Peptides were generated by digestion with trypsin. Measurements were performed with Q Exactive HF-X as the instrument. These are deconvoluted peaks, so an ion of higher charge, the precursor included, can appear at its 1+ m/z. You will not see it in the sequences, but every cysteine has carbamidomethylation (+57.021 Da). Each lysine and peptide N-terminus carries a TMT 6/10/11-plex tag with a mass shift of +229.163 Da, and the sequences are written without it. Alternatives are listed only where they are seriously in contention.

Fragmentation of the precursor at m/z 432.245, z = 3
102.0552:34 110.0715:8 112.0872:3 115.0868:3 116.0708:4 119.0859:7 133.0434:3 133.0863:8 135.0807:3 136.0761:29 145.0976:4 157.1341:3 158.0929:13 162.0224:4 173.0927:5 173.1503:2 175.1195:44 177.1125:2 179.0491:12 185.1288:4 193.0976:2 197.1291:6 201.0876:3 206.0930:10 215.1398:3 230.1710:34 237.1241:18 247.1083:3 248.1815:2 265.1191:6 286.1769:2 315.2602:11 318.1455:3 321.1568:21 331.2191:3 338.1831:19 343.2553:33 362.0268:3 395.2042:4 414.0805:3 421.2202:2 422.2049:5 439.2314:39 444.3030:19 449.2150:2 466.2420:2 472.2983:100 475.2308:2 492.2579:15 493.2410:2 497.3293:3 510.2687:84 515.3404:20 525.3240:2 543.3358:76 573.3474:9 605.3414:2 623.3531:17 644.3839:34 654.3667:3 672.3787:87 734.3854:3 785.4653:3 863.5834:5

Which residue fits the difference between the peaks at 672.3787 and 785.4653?
The peaks are 113.0866 apart, matching leucine or isoleucine (L/I) with residue mass 113.0841.

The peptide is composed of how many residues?
The peptide is 9 residues long.

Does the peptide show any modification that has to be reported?
No, none.

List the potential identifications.
LEAEIATYR, confident, 99%

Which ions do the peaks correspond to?
ion	m/z
b2	472.2983
b4	672.3787
y4	510.2687
b3	543.3358
y1	175.1195
y3	439.2314
whole tag	230.1710
a4	644.3839
E immonium	102.0552
b1	343.2553
Y immonium	136.0761
y2-NH3	321.1568
a3	515.3404
a2	444.3030
y2	338.1831
int. TY-CO	237.1241
y5	623.3531
y4-H2O	492.2579
y1-NH3	158.0929
a1	315.2602
int. TY	265.1191
int. AT	173.0927
y3-NH3	422.2049
int. AT-CO	145.0976
int. IA	185.1288
R-NH3 immonium	112.0872
b5	785.4653
int. EA	201.0876
int. TY-H2O	247.1083
b4-H2O	654.3667
int. IA-CO	157.1341
y6-H2O	734.3854
int. IAT	286.1769
y5-H2O	605.3414
y3-H2O	421.2202
y4-NH3	493.2410
b3-H2O	525.3240

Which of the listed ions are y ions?
y1, y2, y3, y4 and y5.

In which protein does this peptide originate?
Keratin, type I cytoskeletal 18 (KRT18, P05783), residues 373 to 381.